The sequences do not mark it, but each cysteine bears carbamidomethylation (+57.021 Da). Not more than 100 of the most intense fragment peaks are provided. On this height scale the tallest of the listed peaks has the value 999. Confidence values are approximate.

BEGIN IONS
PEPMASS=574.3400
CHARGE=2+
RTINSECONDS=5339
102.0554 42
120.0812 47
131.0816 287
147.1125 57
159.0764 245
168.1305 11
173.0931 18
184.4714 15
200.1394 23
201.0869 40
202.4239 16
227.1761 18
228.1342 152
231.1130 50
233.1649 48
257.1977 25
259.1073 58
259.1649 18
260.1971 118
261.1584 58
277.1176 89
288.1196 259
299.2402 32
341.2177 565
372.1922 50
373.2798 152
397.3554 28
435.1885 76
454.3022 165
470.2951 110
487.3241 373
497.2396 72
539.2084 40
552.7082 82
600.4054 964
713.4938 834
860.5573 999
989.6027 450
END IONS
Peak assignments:
| m/z | ion |
|---|---|
| 860.5573 | y7 |
| 600.4054 | y5 |
| 713.4938 | y6 |
| 341.2177 | internal-ILN |
| 989.6027 | y8 |
| 487.3241 | y4 |
| 131.0816 | a2 |
| 288.1196 | b3 |
| 159.0764 | b2 |
| 454.3022 | internal-ILNL |
| 373.2798 | y3 |
| 228.1342 | internal-LN |
| 260.1971 | y2 |
| 470.2951 | y4-NH3 |
| 277.1176 | internal-EF |
| 435.1885 | b4 |
| 259.1073 | internal-EF-H2O |
| 261.1584 | internal-FI |
| 147.1125 | y1 |
| 233.1649 | internal-FI-CO |
| 120.0812 | Imm-F |
| 102.0554 | Imm-E |
| 201.0869 | internal-AE |
| 200.1394 | internal-LN-CO |
| 227.1761 | internal-IL |
| 173.0931 | internal-AE-CO |
Candidate: SAEFILNLLK
Assignment confidence: firm, 99%
PTMs: none
Bond coverage: 8 of 9
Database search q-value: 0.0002
From protein: Uncharacterized protein (CHLRE_13g568900v5, A8HS59)
Location: 89-98

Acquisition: The sample under study is from Chlamydomonas reinhardtii. Sample details: material: cells, membrane-enriched pellet; treatment: UV-B; time: 16 h; medium: High Salt Medium. Protein digestion was performed with trypsin. These spectra were measured on Q Exactive HF.